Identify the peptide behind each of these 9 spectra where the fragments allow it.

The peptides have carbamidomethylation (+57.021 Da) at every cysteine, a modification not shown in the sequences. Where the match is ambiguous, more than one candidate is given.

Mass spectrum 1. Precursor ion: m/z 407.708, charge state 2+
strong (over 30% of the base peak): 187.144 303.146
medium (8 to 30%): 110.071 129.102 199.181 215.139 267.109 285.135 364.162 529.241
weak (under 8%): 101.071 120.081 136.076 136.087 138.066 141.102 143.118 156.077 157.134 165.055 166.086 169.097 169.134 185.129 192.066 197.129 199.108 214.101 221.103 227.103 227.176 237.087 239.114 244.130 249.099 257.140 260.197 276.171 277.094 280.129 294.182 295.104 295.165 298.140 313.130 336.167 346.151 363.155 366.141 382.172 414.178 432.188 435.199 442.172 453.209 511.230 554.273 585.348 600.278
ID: TLAPEHF, probability 90%
Molecular formula: C38H55N9O11
Cleavages seen: 5 of 6
Protein's organism: Caenorhabditis elegans
Interpreted peaks: 166.086 [y1], 303.146 [y2], 432.188 [y3], 529.241 [y4], 600.278 [y5], 215.139 [b2], 285.135 [y2-H2O], 414.178 [y3-H2O], 511.230 [y4-H2O], 197.129 [b2-H2O], 187.144 [a2], 141.102 [internal AP-CO], 157.134 [internal LA-CO], 169.097 [internal AP], 185.129 [internal LA], 199.108 [internal PE-CO], 227.103 [internal PE], 239.114 [internal EH-CO], 249.099 [internal EH-H2O], 267.109 [internal EH], 280.129 [internal APE-H2O], 298.140 [internal APE], 346.151 [internal PEH-H2O], 364.162 [internal PEH], 435.199 [internal APEH], 110.071 [imm(H)], 120.081 [imm(F)]

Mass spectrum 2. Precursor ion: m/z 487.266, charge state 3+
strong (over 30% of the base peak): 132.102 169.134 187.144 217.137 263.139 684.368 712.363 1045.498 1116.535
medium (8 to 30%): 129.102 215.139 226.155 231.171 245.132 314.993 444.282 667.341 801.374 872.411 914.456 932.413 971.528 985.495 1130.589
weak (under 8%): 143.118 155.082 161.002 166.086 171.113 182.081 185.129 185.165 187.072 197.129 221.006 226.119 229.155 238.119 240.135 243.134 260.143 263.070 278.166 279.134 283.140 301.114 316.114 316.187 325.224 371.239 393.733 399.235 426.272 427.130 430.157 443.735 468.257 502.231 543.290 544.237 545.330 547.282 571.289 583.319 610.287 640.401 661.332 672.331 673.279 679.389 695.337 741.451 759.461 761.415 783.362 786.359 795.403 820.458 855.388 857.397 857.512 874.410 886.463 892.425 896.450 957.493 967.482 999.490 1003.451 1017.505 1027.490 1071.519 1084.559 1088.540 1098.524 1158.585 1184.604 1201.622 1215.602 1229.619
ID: IMKDKNGEEIAVL, probability 65%; else MKDKNGEEIAVLL, probability 15%
The evidence is split between these peptides.
Interpreted peaks (first sequence): 132.102 [y1], 231.171 [y2], 245.132 [b2], 1045.498 [b9], 1158.585 [b10], 1229.619 [b11], 1027.490 [b9-H2O], 217.137 [a2], 1017.505 [a9], 1130.589 [a10], 1201.622 [a11], 301.114 [internal NGE], 316.114 [internal GEE], 430.157 [internal NGEE]

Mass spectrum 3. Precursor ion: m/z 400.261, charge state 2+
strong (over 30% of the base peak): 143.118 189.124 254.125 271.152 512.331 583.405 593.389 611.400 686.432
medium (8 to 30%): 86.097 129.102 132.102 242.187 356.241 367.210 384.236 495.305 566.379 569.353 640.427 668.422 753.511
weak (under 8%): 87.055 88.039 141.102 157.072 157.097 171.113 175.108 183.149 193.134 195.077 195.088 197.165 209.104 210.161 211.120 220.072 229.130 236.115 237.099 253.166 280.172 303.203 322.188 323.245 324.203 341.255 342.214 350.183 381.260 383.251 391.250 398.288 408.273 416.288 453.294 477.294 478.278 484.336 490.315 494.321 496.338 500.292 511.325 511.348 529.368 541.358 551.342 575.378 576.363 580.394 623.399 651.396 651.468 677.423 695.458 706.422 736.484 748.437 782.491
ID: NRLKVGL, probability 75%
Interpreted peaks: 132.102 [y1], 189.124 [y2], 416.288 [y4], 529.368 [y5], 271.152 [b2], 384.236 [b3], 512.331 [b4], 611.400 [b5], 668.422 [b6], 171.113 [y2-H2O], 254.125 [b2-NH3], 367.210 [b3-NH3], 494.321 [b4-H2O], 495.305 [b4-NH3], 593.389 [b5-H2O], 651.396 [b6-NH3], 87.055 [a1], 356.241 [a3], 484.336 [a4], 583.405 [a5], 640.427 [a6], 129.102 [internal VG-CO], 157.097 [internal VG], 242.187 [internal LK], 341.255 [internal LKV], 398.288 [internal RLK], 86.097 [imm(L/I)]

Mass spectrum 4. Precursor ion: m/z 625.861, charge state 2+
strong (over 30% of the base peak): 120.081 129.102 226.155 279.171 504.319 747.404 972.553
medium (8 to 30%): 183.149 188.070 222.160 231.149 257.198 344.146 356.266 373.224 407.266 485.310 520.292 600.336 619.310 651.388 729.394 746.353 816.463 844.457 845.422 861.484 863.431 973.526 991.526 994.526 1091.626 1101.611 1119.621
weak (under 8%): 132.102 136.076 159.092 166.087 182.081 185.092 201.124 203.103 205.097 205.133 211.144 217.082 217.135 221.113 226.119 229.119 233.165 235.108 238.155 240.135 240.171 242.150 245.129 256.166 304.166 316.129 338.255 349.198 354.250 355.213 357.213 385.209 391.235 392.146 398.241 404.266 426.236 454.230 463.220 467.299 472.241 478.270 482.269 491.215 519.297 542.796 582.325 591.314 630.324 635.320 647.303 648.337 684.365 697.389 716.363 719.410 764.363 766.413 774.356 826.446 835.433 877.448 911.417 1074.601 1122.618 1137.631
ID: unknown

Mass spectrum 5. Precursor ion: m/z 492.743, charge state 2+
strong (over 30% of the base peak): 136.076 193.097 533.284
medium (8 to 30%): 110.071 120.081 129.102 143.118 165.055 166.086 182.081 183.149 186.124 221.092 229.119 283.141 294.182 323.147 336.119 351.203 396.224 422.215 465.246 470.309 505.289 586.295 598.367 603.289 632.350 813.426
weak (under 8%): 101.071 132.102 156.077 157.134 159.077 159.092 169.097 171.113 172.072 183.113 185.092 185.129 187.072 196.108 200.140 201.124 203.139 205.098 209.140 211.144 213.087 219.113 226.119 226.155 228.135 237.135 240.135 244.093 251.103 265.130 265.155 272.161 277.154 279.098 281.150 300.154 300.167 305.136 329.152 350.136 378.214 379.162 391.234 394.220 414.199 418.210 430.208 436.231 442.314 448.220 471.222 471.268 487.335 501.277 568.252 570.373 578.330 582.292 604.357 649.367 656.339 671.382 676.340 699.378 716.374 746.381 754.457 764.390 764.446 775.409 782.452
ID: GYDALNGKF, probability 99%
Molecular formula: C45H65N11O14
Cleavages seen: 7 of 8
Protein's organism: Caenorhabditis elegans
Interpreted peaks: 166.086 [y1], 294.182 [y2], 351.203 [y3], 465.246 [y4], 578.330 [y5], 649.367 [y6], 764.390 [y7], 221.092 [b2], 336.119 [b3], 277.154 [y2-NH3], 448.220 [y4-NH3], 746.381 [y7-H2O], 193.097 [a2], 300.154 [internal DAL], 300.167 [internal NGK], 350.136 [internal YDA], 414.199 [internal DALN], 120.081 [imm(F)], 136.076 [imm(Y)]

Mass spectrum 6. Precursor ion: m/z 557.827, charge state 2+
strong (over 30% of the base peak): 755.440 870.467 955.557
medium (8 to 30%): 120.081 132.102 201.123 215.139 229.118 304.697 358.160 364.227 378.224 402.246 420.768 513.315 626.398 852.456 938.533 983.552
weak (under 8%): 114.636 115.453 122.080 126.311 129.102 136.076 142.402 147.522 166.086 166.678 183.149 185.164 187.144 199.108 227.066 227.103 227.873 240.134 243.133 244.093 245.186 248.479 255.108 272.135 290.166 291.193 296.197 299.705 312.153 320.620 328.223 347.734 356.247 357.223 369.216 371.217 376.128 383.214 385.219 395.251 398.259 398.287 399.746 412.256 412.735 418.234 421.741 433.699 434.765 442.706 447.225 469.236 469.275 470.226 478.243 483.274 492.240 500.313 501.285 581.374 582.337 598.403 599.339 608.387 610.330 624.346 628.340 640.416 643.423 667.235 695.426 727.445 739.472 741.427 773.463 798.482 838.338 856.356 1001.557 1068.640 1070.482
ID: DRLKLEDLL, probability 98%
Molecular formula: C49H87N13O16
Cleavages seen: 8 of 8
Protein's organism: Caenorhabditis elegans
Interpreted peaks: 132.102 [y1], 245.186 [y2], 500.313 [y8(2+)], 272.135 [b2], 385.219 [b3], 513.315 [b4], 626.398 [b5], 755.440 [b6], 378.224 [b6(2+)], 870.467 [b7], 983.552 [b8], 255.108 [b2-NH3], 608.387 [b5-H2O], 304.697 [b5-H2O(2+)], 369.216 [b6-H2O(2+)], 852.456 [b7-H2O], 483.274 [b8-H2O(2+)], 357.223 [a3], 598.403 [a5], 727.445 [a6], 955.557 [a8], 201.123 [internal DL-CO], 215.139 [internal LE-CO], 229.118 [internal DL], 243.133 [internal LE], 358.160 [internal LED], 398.287 [internal RLK]

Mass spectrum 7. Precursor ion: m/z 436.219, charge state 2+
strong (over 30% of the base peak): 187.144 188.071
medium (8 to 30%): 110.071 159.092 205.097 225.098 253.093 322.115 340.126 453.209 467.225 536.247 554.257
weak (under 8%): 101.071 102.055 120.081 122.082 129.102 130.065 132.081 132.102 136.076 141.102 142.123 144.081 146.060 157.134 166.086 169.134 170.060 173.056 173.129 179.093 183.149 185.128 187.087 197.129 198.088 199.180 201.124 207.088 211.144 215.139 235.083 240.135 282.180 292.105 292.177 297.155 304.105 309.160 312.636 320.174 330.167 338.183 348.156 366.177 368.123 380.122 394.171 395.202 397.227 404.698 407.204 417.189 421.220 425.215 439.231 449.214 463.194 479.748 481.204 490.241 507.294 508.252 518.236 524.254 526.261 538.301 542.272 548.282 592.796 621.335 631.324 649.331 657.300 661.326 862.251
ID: TLDHSIW, probability 90%
Molecular formula: C40H58N10O12
Cleavages seen: 5 of 6
Protein's organism: Caenorhabditis elegans
Interpreted peaks: 205.097 [y1], 542.272 [y4], 657.300 [y5], 215.139 [b2], 330.167 [b3], 467.225 [b4], 554.257 [b5], 187.087 [y1-H2O], 197.129 [b2-H2O], 449.214 [b4-H2O], 536.247 [b5-H2O], 649.331 [b6-H2O], 187.144 [a2], 439.231 [a4], 526.261 [a5], 320.174 [internal HSI-H2O], 322.115 [internal DHS-H2O], 338.183 [internal HSI], 340.126 [internal DHS], 366.177 [internal LDH], 453.209 [internal LDHS], 110.071 [imm(H)], 159.092 [imm(W)]

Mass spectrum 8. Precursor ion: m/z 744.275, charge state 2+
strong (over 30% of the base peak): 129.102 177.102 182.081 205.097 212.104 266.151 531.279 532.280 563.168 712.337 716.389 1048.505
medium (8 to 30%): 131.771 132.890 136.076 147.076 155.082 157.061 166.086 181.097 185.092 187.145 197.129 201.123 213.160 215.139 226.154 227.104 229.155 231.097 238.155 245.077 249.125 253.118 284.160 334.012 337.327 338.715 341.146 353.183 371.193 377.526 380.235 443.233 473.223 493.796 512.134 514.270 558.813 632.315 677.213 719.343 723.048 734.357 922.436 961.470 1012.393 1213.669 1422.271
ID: not identified

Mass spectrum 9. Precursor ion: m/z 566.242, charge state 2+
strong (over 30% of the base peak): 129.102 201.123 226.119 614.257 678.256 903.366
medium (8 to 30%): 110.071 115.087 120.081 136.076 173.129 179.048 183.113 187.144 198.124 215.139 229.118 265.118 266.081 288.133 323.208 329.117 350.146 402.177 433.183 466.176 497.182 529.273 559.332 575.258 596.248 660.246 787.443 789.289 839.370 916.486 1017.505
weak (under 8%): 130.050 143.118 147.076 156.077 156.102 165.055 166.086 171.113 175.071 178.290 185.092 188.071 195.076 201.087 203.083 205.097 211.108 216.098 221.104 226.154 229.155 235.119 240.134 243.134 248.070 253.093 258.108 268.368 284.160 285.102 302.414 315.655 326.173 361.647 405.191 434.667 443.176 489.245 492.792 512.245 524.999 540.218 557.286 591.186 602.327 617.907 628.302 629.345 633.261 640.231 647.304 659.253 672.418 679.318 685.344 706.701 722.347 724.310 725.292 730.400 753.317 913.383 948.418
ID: EVPQPDHM[+15.9949]Y, probability 90%
Molecular formula: C49H70N12O17S
Cleavages seen: 5 of 8
Protein's organism: Caenorhabditis elegans
Interpreted peaks: 329.117 [y2], 466.176 [y3], 678.256 [y5], 903.366 [y7], 229.118 [b2], 326.173 [b3], 265.118 [y2-CH4SO], 402.177 [y3-CH4SO], 614.257 [y5-CH4SO], 660.246 [y5-H2O], 789.289 [y6-NH3], 839.370 [y7-CH4SO], 211.108 [b2-H2O], 201.123 [a2], 350.146 [internal PDH], 497.182 [internal PDHM[+15.9949]], 575.258 [internal PQPDH], 110.071 [imm(H)], 136.076 [imm(Y)]

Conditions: Sample organism: Caenorhabditis elegans. Peptides were produced with chymotrypsin as the protease.